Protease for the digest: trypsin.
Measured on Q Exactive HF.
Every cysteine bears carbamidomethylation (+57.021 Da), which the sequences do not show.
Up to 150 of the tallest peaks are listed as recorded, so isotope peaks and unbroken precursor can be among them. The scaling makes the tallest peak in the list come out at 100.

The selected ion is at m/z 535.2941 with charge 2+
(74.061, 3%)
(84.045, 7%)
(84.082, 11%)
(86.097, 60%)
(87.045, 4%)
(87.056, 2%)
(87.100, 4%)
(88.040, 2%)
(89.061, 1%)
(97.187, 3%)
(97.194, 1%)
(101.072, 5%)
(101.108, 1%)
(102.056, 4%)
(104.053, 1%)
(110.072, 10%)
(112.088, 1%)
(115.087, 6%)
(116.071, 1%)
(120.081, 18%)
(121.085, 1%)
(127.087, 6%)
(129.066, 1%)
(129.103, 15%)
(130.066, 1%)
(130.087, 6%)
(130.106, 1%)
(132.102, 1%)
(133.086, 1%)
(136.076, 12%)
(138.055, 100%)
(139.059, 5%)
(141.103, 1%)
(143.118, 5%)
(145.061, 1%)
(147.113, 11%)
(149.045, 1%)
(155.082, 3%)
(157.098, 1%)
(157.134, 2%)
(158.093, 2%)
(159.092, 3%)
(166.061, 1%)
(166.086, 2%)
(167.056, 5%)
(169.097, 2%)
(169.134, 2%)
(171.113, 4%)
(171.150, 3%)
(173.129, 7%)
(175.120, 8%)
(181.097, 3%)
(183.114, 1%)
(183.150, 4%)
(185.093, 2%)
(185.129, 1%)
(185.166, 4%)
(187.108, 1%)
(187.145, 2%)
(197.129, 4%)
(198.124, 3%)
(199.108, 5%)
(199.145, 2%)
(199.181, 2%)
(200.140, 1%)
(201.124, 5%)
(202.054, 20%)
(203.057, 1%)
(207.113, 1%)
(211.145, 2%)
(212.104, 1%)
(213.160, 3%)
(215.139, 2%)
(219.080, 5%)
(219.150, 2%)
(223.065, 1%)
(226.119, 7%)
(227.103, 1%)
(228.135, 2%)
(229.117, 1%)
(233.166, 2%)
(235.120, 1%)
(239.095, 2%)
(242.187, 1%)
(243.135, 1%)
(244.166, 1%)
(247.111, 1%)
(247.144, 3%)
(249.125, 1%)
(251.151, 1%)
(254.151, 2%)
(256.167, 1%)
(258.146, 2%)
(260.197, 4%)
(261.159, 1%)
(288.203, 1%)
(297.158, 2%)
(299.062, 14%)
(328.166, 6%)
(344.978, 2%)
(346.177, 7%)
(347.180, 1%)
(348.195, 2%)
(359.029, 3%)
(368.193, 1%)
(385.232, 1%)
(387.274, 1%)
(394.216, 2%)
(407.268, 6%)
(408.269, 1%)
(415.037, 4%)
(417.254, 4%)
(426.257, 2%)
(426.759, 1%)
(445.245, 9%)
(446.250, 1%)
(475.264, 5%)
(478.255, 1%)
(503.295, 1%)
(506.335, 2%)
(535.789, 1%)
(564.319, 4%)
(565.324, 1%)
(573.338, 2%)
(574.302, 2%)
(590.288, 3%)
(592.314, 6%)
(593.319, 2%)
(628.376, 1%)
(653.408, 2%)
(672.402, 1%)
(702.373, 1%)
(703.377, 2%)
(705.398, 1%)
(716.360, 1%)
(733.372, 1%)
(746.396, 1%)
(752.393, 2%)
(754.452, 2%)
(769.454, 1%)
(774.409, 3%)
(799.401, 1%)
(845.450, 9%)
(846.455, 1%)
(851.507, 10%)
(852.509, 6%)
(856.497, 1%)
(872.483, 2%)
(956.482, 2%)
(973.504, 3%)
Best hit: AM(ox)PTFVFIK [confident, 99%]
Chemical formula: C52H80N10O12S | Precursor mass error: +5.5 ppm | Matched intensity: 35% | Bonds covered: 7 of 8 | Neutral mass: 1068.574 Da
Fragment ions: 74.061 [T immonium], 84.082 [K-NH3 immonium], 86.097 [L/I immonium], 87.100 [L/I immonium iso1], 101.108 [K immonium], 104.053 [M immonium], 120.081 [F immonium], 121.085 [F immonium iso1], 129.103 [y1-H2O], 130.087 [y1-NH3], 130.106 [y1-H2O iso1], 147.113 [y1], 155.082 [b2-CH4SO], 219.080 [b2], 242.187 [y2-H2O], 260.197 [y2], 328.166 [int. PTF-H2O], 346.177 [int. PTF], 347.180 [int. PTF iso1], 348.195 [int. TFV], 394.216 [int. FVF], 407.268 [y3], 408.269 [y3 iso1], 417.254 [y7-H2O²⁺], 426.257 [y7²⁺], 426.759 [y7²⁺ iso1], 445.245 [int. PTFV], 446.250 [int. PTFV iso1], 503.295 [parent-CH4SO²⁺], 506.335 [y4], 592.314 [int. PTFVF], 593.319 [int. PTFVF iso1], 653.408 [y5], 705.398 [int. PTFVFI], 754.452 [y6], 851.507 [y7], 852.509 [y7 iso1]